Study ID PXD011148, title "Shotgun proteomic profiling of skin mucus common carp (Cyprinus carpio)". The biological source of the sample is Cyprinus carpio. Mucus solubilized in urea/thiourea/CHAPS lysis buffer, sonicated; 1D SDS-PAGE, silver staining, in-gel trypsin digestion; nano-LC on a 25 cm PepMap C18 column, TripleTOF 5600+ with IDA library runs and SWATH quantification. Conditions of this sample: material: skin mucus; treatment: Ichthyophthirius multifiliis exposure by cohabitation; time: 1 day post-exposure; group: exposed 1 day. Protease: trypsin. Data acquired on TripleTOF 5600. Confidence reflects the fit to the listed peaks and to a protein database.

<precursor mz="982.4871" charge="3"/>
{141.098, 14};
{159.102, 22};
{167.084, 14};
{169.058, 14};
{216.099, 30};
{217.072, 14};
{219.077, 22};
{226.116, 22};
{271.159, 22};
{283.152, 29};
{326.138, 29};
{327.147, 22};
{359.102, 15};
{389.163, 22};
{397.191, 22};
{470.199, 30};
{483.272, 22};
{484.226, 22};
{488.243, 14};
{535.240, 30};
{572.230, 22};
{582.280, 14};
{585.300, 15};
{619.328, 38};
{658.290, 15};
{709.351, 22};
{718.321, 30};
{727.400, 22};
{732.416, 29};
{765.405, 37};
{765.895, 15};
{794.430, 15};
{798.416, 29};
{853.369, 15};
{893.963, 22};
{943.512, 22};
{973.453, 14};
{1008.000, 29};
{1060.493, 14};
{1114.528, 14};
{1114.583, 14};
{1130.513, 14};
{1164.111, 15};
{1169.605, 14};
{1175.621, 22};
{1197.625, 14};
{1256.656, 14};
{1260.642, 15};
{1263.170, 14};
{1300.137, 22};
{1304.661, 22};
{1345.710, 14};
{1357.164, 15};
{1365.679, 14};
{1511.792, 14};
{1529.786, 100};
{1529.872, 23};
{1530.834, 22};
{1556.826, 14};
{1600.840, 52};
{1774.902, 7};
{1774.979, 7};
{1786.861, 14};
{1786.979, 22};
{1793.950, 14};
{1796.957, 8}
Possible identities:
1. SQMSGQVNVEVDAAPQEDLSKIMAEIR (prob. 0.90)
PTMs: none
Monoisotopic mass: 2944.4270 Da
Precursor error: +4.2 ppm
Backbone bonds with an ion: 12 of 26
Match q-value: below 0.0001
Residues the ladder does not order: S1-Q2, G5-Q6, N8-V9, D12-A13, P15-K21, M23-R27
Ion assignments:
y_13: 1529.786
y_14: 1600.840
y_5: 619.328
y_13²⁺: 765.405
b_2: 216.099
b_7: 718.321
y_6: 732.416
y_18²⁺: 1008.000
y_16²⁺: 893.963
y_17²⁺: 943.512
y_24²⁺: 1300.137
y_21²⁺: 1164.111
y_25-NH3²⁺: 1357.164
y_23²⁺: 1256.656
b_10: 1060.493
y_20²⁺: 1114.583
y_25²⁺: 1365.679
y_13-H2O: 1511.792